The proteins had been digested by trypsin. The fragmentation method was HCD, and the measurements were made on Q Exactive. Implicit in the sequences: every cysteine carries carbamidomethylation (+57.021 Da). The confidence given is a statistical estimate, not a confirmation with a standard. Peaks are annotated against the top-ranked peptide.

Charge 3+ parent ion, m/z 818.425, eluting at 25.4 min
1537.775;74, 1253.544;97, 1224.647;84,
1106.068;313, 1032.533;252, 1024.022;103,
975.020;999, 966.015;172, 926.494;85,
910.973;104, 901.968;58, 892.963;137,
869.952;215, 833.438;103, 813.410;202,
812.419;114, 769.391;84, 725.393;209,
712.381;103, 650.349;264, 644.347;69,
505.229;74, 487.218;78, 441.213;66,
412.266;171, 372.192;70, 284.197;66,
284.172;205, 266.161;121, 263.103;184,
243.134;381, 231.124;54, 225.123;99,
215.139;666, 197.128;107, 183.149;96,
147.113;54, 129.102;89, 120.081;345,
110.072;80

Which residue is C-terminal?
Lysine, i.e. K.

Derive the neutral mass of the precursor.
(m/z − 1.00728) × 3 = 2452.253 Da.

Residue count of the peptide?
Its length is 21 residues.

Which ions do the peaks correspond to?
ion	m/z
imm(H)	110.072
imm(F)	120.081
y_1-H2O	129.102
y_1	147.113
a_2	215.139
b_2-H2O	225.123
b_2	243.134
FD internal	263.103
y_2-H2O	266.161
y_2	284.172
b_3-H2O	372.192
y_3	412.266
b_4-H2O	487.218
b_4	505.229
y_12++	712.381
y_6	725.393
parent-H2O+++	812.419
y_14++	813.410
y_15++	869.952
y_16++	926.494
y_17-H2O++	966.015
y_17++	975.020
y_18-NH3++	1024.022
y_18++	1032.533
y_19++	1106.068

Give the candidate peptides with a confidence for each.
ELFDPIISDRHGGYKPTDKHK
Match probability: 0.99
Also possible: -

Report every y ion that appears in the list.
y1, y2, y3, y6, y12, y14, y15, y16, y17, y18 and y19.

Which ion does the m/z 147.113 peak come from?
The ion observed at m/z 147.113 is y_1. It represents the last residue (K), charge 1+.

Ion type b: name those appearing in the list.
b2 and b4.

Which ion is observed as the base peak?
m/z 975.020: y_17++, the last 17 residues (PIISDRHGGYKPTDKHK), charge 2+.